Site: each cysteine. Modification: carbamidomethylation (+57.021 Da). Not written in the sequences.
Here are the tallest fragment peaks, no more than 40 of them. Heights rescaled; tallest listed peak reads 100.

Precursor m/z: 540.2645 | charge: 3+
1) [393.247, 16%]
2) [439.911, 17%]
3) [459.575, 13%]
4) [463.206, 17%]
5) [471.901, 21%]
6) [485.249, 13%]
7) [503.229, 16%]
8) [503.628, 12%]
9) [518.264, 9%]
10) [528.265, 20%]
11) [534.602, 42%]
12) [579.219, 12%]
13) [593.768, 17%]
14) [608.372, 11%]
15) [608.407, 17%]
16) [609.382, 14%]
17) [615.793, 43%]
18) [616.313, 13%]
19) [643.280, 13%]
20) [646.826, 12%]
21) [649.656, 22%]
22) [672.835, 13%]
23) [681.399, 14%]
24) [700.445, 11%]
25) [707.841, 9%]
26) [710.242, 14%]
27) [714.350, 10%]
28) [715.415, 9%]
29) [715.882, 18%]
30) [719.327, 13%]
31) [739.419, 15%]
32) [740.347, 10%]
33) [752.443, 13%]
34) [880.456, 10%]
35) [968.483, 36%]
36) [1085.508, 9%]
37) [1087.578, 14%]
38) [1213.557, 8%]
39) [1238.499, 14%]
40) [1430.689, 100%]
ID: STSLFDNDMSKFVK - strong
Modifications: none; Formula: C71H111N17O24S; Theoretical neutral mass: 1617.7709 Da; Share of listed intensity explained: 34%; Backbone bonds with an ion: 6 of 13; Protein's organism: Chlamydomonas reinhardtii; Observed mass: 1617.772 Da
Fragment ions: 393.247 -> y3 +FVK; 608.372 -> y5 +SK; 739.419 -> y6 +M; 968.483 -> y8 +ND; 615.793 -> y10²⁺ +FD; 1430.689 -> y12 +SL; 1213.557 -> y10-NH3; 518.264 -> b5-H2O

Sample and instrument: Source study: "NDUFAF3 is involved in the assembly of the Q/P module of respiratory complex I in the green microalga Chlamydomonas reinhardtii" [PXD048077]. Source organism: Chlamydomonas reinhardtii. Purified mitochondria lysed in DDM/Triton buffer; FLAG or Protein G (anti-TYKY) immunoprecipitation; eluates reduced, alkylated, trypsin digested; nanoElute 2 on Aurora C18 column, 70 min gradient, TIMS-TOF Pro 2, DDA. Conditions of this sample: material: purified mitochondria; extract: immunoprecipitation eluate. Protein digestion was performed with trypsin. Note that the instrument was Q Exactive.